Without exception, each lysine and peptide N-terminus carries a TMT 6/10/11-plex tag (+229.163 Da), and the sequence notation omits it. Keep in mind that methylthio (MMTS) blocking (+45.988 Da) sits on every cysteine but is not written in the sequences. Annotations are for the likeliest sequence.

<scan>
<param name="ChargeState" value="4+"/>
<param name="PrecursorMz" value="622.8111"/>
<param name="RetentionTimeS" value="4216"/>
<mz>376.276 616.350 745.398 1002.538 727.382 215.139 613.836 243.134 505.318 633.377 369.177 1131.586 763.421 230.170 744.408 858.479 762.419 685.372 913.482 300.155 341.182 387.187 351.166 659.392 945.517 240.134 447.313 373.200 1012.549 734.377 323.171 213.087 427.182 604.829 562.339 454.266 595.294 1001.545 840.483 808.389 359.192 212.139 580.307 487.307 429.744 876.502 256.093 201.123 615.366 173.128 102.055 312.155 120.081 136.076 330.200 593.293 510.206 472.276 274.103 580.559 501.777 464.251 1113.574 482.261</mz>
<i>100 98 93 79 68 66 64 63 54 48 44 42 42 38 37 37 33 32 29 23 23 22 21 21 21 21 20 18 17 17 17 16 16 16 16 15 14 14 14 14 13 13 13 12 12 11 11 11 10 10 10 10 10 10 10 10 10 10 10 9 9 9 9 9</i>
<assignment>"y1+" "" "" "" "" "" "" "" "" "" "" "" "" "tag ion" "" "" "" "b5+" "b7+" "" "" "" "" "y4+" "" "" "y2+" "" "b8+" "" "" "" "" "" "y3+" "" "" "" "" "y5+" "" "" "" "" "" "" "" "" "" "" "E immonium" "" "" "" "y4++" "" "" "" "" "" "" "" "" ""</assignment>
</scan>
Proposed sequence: GPSVDVEVPDVDLECPDAK (fairly confident, 90%)
PTMs: only the fixed ones | Calculated mass: 2487.2279 Da | Protein: AHNAK nucleoprotein (Ahnak, E9Q616) | Organism: Mus musculus | Residues whose order the peaks leave open: G1-D5, V6-E7, P9-E14

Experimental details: Source organism: Mus musculus. The sample: strain: C57BL/6J; material: quadriceps muscle; extract: TiO2 phosphopeptide enrichment (acetyl-lysine flow-through); sex: male; mixed groups: young, aged, aged + Corylin, pooled reference. The protease here was trypsin. The measurements were made on Orbitrap Fusion Lumos.